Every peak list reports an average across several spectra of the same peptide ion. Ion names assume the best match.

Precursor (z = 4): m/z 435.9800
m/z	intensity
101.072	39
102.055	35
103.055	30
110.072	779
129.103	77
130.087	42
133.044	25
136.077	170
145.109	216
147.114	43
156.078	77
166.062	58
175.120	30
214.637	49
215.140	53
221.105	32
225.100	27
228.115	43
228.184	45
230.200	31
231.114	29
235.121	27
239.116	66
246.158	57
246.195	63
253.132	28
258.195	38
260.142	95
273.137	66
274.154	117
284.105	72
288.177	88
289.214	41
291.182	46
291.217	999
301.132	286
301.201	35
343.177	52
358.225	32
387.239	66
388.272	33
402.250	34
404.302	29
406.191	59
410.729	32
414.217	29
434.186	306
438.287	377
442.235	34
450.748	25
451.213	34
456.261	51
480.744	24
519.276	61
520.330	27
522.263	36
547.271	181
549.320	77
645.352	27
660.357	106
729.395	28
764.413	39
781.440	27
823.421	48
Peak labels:
| m/z | ion |
|---|---|
| 101.072 | immonium Q |
| 102.055 | immonium E |
| 110.072 | immonium H |
| 133.044 | immonium C(cam) |
| 136.077 | immonium Y |
| 145.109 | cleaved tag |
| 221.105 | internal HT-H2O |
| 239.116 | internal HT |
| 246.158 | a1 |
| 273.137 | internal YH-CO |
| 274.154 | b1 |
| 291.217 | y1 |
| 301.132 | internal YH |
| 406.191 | a2 |
| 414.217 | internal IYH |
| 434.186 | b2 |
| 438.287 | y2 |
| 450.748 | y6-H2O^2+ |
| 480.744 | b6^2+ |
| 519.276 | a3 |
| 522.263 | b7-H2O^2+ |
| 547.271 | b3 |
| 549.320 | y3-NH3 |
| 660.357 | b4 |
| 764.413 | y5-NH3 |
| 781.440 | y5 |
| 823.421 | b5 |
Possible identities:
- [iTRAQ4plex]-EC[Carbamidomethyl]IIYHTNQFK[iTRAQ4plex] (0.99)
PTMs: an iTRAQ 4-plex tag on the N-terminus, carbamidomethylation on C2 and an iTRAQ 4-plex tag on K11 | Monoisotopic mass: 1739.8909 Da | Matched intensity: 72% | Source protein: Cytoadherence-linked asexual protein 3.1 (CLAG3.1, O77310) | Species: Plasmodium falciparum | Order not fixed by the main ion series: T7-Q9

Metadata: Sample organism: Plasmodium falciparum. Fragmented by HCD.